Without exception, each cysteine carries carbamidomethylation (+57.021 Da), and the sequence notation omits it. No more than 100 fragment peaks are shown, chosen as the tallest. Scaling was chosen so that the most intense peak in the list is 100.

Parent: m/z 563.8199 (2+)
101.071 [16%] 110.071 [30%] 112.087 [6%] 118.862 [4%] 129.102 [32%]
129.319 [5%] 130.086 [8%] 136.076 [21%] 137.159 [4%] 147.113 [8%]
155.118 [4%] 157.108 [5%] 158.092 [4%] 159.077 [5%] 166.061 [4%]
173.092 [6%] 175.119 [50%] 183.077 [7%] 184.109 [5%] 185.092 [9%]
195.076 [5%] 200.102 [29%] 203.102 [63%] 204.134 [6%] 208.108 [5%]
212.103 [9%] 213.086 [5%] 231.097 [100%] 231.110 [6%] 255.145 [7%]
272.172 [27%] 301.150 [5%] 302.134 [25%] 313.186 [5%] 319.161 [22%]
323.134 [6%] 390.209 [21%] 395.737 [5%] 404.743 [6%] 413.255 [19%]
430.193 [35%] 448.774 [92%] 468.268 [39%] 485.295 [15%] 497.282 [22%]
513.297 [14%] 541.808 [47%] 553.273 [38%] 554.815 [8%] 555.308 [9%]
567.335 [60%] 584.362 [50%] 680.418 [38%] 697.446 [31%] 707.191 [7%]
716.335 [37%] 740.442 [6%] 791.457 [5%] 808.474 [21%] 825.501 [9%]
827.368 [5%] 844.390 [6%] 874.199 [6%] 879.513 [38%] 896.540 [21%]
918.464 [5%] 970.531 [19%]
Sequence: SE(me)AQIVGRPR
Estimated probability: 75%
Could also be: another sequence or form (25%)
Peaks accounted for:
b2	231.10
y8++	448.77
a2	203.10
y5-NH3	567.34
y1	175.12
y5	584.36
y4-NH3	468.27
y8-NH3	879.51
y6-NH3	680.42
b4	430.19
y6	697.45
internal AQ	200.10
y2	272.17
b3	302.13
y8	896.54
y7-NH3	808.47
y7++	413.26
Imm-Q	101.07
y4	485.30
y7	825.50
precursor-NH3++	555.31
precursor-H2O++	554.82
y2-NH3	255.15
Imm-R-NH3	112.09
y7-NH3++	404.74
internal AQI	313.19
y1-H2O	157.11
b2-H2O	213.09
y1-NH3	158.09

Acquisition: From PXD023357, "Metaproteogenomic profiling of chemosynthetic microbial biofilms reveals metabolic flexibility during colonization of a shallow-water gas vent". Sample details: organism: microbial mat metagenome (Epsilon- and Gammaproteobacteria); material: filamentous microbial biofilm; setting: shallow-water marine gas vent, about 3 m depth; extract: total protein, Laemmli buffer and urea, in-gel trypsin digest; method: label-free nanoLC-MS/MS, C18, Q Exactive HF, data-dependent acquisition. The digestion used trypsin.